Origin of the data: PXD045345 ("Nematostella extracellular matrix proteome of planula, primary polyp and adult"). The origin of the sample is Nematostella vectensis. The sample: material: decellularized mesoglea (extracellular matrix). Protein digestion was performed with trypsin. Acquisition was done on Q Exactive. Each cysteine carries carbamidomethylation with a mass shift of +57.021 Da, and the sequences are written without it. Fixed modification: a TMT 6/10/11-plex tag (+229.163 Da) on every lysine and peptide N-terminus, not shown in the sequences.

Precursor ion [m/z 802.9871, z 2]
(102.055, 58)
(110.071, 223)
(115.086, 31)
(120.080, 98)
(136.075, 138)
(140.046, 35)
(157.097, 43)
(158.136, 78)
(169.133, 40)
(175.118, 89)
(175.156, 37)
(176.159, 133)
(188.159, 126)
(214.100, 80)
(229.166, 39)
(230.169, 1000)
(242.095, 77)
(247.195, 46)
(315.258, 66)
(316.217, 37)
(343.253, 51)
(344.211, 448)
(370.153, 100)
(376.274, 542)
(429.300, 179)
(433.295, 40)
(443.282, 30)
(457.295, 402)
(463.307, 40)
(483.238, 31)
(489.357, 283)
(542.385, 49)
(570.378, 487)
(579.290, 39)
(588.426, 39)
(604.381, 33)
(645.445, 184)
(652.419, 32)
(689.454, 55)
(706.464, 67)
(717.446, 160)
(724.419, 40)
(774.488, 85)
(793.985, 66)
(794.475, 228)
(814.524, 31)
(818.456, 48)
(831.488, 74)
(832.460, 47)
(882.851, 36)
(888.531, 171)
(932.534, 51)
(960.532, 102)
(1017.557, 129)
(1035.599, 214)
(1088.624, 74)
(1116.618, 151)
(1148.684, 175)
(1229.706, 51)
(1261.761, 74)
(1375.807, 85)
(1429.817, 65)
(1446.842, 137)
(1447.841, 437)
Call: NLLFNEGVLK, 90%
Chemical formula: C69[13C]8H127N15[15N]2O19; Precursor mass error: -6.6 ppm; Backbone bonds with an ion: 9 of 9; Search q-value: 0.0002; Protein: Protein FAM91A1 (NEMVEDRAFT_v1g160479, A7RMC1); Position in protein: 812-821; Species: Nematostella vectensis; Stretches of unproven order: none
Marked peaks:
(102.055, 58) [E immonium]
(110.071, 223) [n/a]
(115.086, 31) [n/a]
(120.080, 98) [F immonium]
(136.075, 138) [n/a]
(140.046, 35) [n/a]
(157.097, 43) [internal GV]
(158.136, 78) [n/a]
(169.133, 40) [n/a]
(175.118, 89) [n/a]
(175.156, 37) [n/a]
(176.159, 133) [n/a]
(188.159, 126) [n/a]
(214.100, 80) [n/a]
(229.166, 39) [n/a]
(230.169, 1000) [cleaved tag]
(242.095, 77) [n/a]
(247.195, 46) [n/a]
(315.258, 66) [n/a]
(316.217, 37) [a1]
(343.253, 51) [n/a]
(344.211, 448) [b1]
(370.153, 100) [n/a]
(376.274, 542) [y1]
(429.300, 179) [a2]
(433.295, 40) [n/a]
(443.282, 30) [n/a]
(457.295, 402) [b2]
(463.307, 40) [n/a]
(483.238, 31) [n/a]
(489.357, 283) [y2]
(542.385, 49) [a3]
(570.378, 487) [b3]
(579.290, 39) [n/a]
(588.426, 39) [y3]
(604.381, 33) [n/a]
(645.445, 184) [y4]
(652.419, 32) [n/a]
(689.454, 55) [a4]
(706.464, 67) [n/a]
(717.446, 160) [b4]
(724.419, 40) [n/a]
(774.488, 85) [y5]
(793.985, 66) [prec-H2O++]
(794.475, 228) [prec-NH3++]
(814.524, 31) [n/a]
(818.456, 48) [n/a]
(831.488, 74) [b5]
(832.460, 47) [n/a]
(882.851, 36) [n/a]
(888.531, 171) [y6]
(932.534, 51) [a6]
(960.532, 102) [b6]
(1017.557, 129) [b7]
(1035.599, 214) [y7]
(1088.624, 74) [a8]
(1116.618, 151) [b8]
(1148.684, 175) [y8]
(1229.706, 51) [b9]
(1261.761, 74) [y9]
(1375.807, 85) [n/a]
(1429.817, 65) [n/a]
(1446.842, 137) [n/a]
(1447.841, 437) [n/a]